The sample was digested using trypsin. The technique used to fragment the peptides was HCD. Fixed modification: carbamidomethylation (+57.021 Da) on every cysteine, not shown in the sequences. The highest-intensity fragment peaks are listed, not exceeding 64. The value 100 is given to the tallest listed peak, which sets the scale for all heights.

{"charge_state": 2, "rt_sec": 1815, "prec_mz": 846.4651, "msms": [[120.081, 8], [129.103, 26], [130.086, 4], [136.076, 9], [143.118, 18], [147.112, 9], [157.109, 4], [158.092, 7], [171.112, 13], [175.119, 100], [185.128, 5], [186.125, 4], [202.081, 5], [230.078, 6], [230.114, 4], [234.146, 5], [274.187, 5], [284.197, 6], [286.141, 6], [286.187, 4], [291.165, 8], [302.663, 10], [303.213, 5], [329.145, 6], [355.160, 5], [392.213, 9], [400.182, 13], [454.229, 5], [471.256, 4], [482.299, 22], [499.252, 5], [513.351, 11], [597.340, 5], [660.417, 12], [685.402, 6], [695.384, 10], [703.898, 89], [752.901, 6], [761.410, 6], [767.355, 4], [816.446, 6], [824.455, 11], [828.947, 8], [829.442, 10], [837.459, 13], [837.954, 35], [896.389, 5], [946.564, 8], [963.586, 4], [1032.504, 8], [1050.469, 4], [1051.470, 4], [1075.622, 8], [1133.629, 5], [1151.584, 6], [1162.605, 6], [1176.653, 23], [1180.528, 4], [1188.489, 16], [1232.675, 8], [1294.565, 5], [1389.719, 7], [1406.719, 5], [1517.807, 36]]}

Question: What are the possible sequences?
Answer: AVDNVTEFRFPIKR
Confidence: confident

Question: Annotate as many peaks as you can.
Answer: y1 at 175.119 | y11^2+ at 703.898 | b13 at 1517.807 | prec-NH3^2+ at 837.954 | y9-NH3 at 1176.653 | y7^2+ at 482.299 | a2 at 143.118 | prec-H2O^2+ at 837.459 | b4 at 400.182 | b2 at 171.112 | y5 at 660.417 | y4 at 513.351 | y11-NH3^2+ at 695.384 | y7-NH3 at 946.564 | b9 at 1032.504 | Imm-F at 120.081 | b12 at 1389.719 | y1-NH3 at 158.092 | y12^2+ at 761.410 | internal-DN at 230.078 | b3 at 286.141 | y12-NH3^2+ at 752.901 | internal-VDN at 329.145 | b5 at 499.252 | y9^2+ at 597.340 | y2 at 303.213 | a5 at 471.256 | y2-NH3 at 286.187 | y7 at 963.586 | y1-H2O at 157.109
Apparently also in the isolation window: SNFRFDEYEITGSK, charge 2, m/z 846.90; its peaks: y1 at 147.112 | b2 at 202.081 | y2 at 234.146 | y3 at 291.165 | y4 at 392.213 | b7 at 896.389 | b9 at 1188.489